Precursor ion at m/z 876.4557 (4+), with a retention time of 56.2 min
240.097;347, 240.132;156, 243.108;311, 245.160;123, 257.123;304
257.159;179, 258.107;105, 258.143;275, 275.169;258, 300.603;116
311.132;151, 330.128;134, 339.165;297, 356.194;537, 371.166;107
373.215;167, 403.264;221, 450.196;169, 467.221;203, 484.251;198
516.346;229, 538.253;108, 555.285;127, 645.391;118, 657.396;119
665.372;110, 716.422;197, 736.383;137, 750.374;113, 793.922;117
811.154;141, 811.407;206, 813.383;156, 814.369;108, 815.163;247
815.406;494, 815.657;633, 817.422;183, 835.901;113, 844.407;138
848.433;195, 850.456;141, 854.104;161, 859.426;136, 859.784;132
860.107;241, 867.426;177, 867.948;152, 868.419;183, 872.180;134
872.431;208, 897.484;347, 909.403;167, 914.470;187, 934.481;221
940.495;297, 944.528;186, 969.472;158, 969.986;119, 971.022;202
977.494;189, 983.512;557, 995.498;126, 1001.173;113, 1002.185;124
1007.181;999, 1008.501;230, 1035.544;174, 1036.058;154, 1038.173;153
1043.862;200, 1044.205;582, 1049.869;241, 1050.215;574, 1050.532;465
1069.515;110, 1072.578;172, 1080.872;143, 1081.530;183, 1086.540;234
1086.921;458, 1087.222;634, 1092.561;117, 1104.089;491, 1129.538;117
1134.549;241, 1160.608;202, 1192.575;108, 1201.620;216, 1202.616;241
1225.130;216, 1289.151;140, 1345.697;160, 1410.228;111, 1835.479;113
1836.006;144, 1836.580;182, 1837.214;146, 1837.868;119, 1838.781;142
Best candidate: LNQQAEELQEIHEIQLQEKEQEVAELKQK
Match probability: 99%
Calculated mass: 3501.7951 Da
Precursor mass error: -0.4 ppm
Matched intensity: 44%
Backbone bonds with an ion: 24 of 28
From protein: Golgin subfamily A member 4 (GOLGA4, Q13439)
Organism: Homo sapiens
Stretches of unproven order: L1-N2, Q17-E18, E22-V23, Q28-K29
Labelled peaks: [(1007.181, "y25^3"), (983.512, "y24^3"), (356.194, "b3"), (1104.089, "y18^2"), (897.484, "y22^3"), (339.165, "b3-17"), (940.495, "y23^3"), (258.143, "y2-17"), (275.169, "y2"), (1049.869, "y26^3"), (1202.616, "y10 M+1"), (516.346, "y4"), (403.264, "y3"), (1201.620, "y10"), (1225.130, "y20^2"), (872.431, "prec-17^4 M+1"), (467.221, "b4-17"), (971.022, "y16^2"), (1160.608, "y19^2"), (484.251, "b4"), (716.422, "y6"), (914.470, "y15^2"), (944.528, "y8"), (257.159, "y2-18"), (1035.544, "y17^2"), (1072.578, "y9"), (1345.697, "y22^2"), (813.383, "b7"), (850.456, "y14^2"), (1289.151, "y21^2"), (736.383, "y18^3"), (872.180, "prec-17^4"), (330.128, "int. AEE"), (859.784, "y21^3"), (555.285, "b5"), (645.391, "y5"), (1092.561, "y27^3"), (793.922, "y13^2"), (1410.228, "y23^2"), (665.372, "y11^2"), (538.253, "b5-17"), (371.166, "int. NQQ")]

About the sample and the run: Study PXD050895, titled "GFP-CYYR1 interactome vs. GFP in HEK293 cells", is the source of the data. The specimen is from Homo sapiens. The sample: strain: HEK293; material: cell lysate; extract: GFP-Trap affinity pull-down. The sample was digested using trypsin. MS2 spectra: HCD, acquired on Q Exactive HF-X.